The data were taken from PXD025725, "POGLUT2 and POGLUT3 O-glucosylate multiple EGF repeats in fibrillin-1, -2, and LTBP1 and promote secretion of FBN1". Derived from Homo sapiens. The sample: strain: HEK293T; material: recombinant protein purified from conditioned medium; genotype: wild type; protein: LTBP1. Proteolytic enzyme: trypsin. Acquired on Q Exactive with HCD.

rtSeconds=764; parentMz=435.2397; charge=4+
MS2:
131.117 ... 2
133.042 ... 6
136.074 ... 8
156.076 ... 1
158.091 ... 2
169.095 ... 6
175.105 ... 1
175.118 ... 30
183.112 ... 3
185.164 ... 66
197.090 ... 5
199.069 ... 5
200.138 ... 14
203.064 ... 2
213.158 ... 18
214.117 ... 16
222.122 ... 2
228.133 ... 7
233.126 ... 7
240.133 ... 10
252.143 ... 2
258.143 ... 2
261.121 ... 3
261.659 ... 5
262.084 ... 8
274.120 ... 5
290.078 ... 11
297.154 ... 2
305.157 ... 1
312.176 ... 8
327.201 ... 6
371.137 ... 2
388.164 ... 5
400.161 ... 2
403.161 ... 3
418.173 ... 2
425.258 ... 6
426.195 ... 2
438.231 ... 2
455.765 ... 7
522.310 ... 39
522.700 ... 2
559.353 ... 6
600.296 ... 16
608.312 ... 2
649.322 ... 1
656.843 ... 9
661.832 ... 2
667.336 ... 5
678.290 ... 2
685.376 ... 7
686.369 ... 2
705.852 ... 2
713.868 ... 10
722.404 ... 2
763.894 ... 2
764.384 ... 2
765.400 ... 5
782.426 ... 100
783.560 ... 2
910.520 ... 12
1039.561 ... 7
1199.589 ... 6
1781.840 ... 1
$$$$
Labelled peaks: 782.426 y6+ | 185.164 a2+ | 522.310 y4+ | 175.118 y1+ | 213.158 b2+ | 214.117 int VN | 600.296 y9++ | 200.138 int NL-CO | 910.520 y7+ | 290.078 int C[Carbamidomethyl]E | 240.133 int EK-H2O | 713.868 y11++ | 656.843 y10++ | 136.074 imm Y | 312.176 y2+ | 262.084 int C[Carbamidomethyl]E-CO | 1039.561 y8+ | 685.376 y5+ | 455.765 y7++ | 228.133 int NL | 233.126 int PY-CO | 327.201 int LVN | 1199.589 y9+ | 425.258 y3+ | 133.042 imm C(cam) | 388.164 int NLC[Carbamidomethyl] | 261.659 y4++ | 274.120 int LC[Carbamidomethyl] | 765.400 y6-NH3+ | 261.121 int PY | 403.161 int LC[Carbamidomethyl]E | 258.143 int EK | 418.173 int C[Carbamidomethyl]EK | 158.091 y1-NH3+ | 438.231 y10+++ | 400.161 int C[Carbamidomethyl]EK-H2O | 608.312 int PYPLH
Rank 1: VLVNLC[Carbamidomethyl]EKPYPLHR (prob. 99%)
Modified residues: carbamidomethylation on C6
Precursor error: -5.7 ppm
Matched intensity: 88%
Bonds covered: 12 of 13
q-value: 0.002
Protein's organism: Homo sapiens
Neutral mass: 1736.930 Da
Termini: one end was not made by the enzyme
Residues the ladder does not order: V1-L2